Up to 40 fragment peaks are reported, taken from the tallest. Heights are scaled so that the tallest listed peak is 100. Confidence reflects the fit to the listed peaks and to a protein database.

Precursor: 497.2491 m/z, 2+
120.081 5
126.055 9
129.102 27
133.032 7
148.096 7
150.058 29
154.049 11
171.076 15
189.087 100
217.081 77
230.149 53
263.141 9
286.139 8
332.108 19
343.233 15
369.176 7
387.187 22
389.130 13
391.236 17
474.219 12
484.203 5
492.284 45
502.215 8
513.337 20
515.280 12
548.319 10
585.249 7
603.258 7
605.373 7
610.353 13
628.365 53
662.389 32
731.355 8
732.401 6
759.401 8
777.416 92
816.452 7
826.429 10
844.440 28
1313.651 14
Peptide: SEDGITKIM [confident]
Calculated monoisotopic mass: 992.4848 Da
Cleavages seen: 7 of 8
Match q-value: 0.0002
From protein: Enoyl-CoA delta isomerase 2 (ECI2, O75521)
Residues: 146-154
Taxon: Homo sapiens
Neutral mass: 992.484 Da
Peak assignments: 150.06 [y_1], 263.14 [y_2], 391.24 [y_3], 492.28 [y_4], 605.37 [y_5], 662.39 [y_6], 777.42 [y_7], 217.08 [b_2], 332.11 [b_3], 389.13 [b_4], 502.22 [b_5], 603.26 [b_6], 731.36 [b_7], 844.44 [b_8], 759.40 [y_7-H2O], 484.20 [b_5-H2O], 585.25 [b_6-H2O], 826.43 [b_8-H2O], 189.09 [a_2], 474.22 [a_5], 230.15 [internal TK], 286.14 [internal DGI], 343.23 [internal ITK], 387.19 [internal DGIT]

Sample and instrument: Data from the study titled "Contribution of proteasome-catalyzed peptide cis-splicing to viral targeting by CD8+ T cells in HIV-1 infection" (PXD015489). Organism: Homo sapiens. The study asks whether proteasome-catalyzed peptide cis-splicing generates HLA class I-bound HIV-1 epitopes on infected cells. HLA-I peptides were immunoprecipitated from HIV-1-infected and uninfected human cell lines (C8166 T cells and CD4.221 single HLA allele transfectants) and sequenced de novo by LC-MS/MS to find spliced viral peptides. Sample details: strain: C8166; material: T cell line cells; treatment: HIV-1 IIIB infection; extract: HLA class I-bound peptides (W6/32 immunoprecipitation). No protease step here; the peptides were measured undigested. Mass spectrometer used: Orbitrap Fusion Lumos.